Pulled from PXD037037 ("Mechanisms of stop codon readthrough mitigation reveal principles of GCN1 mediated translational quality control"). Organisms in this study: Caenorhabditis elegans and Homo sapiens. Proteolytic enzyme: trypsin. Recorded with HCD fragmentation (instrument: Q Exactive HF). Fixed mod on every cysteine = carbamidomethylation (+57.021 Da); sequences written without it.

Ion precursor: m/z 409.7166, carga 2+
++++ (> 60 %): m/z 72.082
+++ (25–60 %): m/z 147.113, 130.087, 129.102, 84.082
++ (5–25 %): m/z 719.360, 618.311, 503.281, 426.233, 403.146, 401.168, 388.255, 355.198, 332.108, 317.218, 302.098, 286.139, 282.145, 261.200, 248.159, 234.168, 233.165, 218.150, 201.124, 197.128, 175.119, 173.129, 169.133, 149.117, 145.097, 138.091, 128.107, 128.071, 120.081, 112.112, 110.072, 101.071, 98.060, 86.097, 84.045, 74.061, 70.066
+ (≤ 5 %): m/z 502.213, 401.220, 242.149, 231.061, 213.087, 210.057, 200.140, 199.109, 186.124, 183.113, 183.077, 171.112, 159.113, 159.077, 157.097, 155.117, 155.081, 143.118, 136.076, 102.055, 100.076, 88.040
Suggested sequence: VTDDAVAK [high, 99%]
Elemental formula: C34H59N9O14; Calculated mass: 817.4181 Da; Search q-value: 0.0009; Observed mass: 817.419 Da
What each peak is:
72.082 imm. V
74.061 imm. T
84.082 imm. K-NH3
88.040 imm. D
129.102 y1-H2O
130.087 y1-NH3
143.118 int. AV-CO
147.113 y1
171.112 int. AV
173.129 a2
183.113 b2-H2O
200.140 y2-H2O
201.124 b2
218.150 y2
231.061 int. DD
242.149 int. AVA
286.139 int. DAV
302.098 int. DDA
317.218 y3
332.108 int. TDD
388.255 y4
401.168 int. DDAV
403.146 int. TDDA
502.213 b5
503.281 y5
618.311 y6
719.360 y7